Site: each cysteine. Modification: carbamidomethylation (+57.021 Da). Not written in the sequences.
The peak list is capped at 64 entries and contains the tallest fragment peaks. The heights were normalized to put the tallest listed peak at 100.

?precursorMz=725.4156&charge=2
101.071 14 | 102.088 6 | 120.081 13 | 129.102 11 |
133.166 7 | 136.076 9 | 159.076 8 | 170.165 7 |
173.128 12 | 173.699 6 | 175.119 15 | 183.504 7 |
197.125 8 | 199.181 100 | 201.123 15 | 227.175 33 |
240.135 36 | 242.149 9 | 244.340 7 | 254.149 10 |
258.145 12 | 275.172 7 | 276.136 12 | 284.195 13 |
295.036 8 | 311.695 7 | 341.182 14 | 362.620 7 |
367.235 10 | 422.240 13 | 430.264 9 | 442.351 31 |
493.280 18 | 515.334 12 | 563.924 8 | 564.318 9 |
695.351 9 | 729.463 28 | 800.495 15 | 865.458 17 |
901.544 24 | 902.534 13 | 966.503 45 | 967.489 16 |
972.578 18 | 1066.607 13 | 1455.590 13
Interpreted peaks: y2 = 275.172; y3 = 422.240; y4 = 493.280; y5 = 564.318; y6 = 695.351; y8 = 865.458; y9 = 966.503; b2 = 227.175; b3 = 284.195; y1-H2O = 129.102; y2-NH3 = 258.145; b4-H2O = 367.235; a2 = 199.181; int GT = 159.076; int TV-CO = 173.128; int TV = 201.123; int FQ = 276.136; imm Q = 101.071; imm F = 120.081
Putative peptide: LLGTVTGLMAAFQK
P(correct): 0.99
Alternative assignments: none
PTMs: none
Formula: C66H112N16O18S
Mass error: +7.3 ppm
Intensity explained: 51%
Backbone bonds with an ion: 9 of 13
Neutral mass: 1448.817 Da
Stretches of unproven order: T4-V5, G7-L8, Q13-K14

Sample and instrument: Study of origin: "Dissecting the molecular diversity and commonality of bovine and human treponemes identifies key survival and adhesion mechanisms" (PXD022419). Proteolysis: trypsin. MS/MS acquired on Q Exactive.